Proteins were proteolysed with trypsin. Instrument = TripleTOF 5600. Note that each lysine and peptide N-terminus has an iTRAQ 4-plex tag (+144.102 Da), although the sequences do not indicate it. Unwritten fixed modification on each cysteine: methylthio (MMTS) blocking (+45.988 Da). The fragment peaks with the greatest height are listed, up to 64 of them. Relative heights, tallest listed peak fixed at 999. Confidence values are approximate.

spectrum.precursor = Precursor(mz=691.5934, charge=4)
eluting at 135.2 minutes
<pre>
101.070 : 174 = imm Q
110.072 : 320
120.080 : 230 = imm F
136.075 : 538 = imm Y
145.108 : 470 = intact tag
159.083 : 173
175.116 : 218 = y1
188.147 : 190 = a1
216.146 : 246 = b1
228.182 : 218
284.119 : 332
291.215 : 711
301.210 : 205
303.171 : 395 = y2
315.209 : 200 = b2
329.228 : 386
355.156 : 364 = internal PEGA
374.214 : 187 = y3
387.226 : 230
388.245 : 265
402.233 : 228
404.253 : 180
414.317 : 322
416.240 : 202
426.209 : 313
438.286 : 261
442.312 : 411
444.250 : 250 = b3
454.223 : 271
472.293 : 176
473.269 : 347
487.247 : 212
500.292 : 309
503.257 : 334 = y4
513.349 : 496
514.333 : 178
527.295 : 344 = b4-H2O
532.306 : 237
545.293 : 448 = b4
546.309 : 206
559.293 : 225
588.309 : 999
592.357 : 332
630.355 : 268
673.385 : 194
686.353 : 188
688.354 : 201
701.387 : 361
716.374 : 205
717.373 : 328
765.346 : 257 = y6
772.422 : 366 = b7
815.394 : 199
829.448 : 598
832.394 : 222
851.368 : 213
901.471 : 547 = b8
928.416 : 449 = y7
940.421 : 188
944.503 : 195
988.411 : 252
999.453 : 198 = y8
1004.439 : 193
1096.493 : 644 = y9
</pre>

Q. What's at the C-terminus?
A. Arginine, symbol R.

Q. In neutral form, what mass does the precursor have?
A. 2762.344 Da, the result of (m/z minus 1.00728) times 4.

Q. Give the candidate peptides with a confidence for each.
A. AVETLGGEPEGAVITVPAYFDEAQR
Certainty: secure, 99%

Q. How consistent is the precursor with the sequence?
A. The theoretical m/z is 691.6044, which gives an error of -15.9 ppm.

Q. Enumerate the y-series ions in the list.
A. y1, y2, y3, y4, y6, y7, y8 and y9.

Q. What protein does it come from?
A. Chaperone protein HscA homolog (hscA, B5ENY5), residues 141 to 165.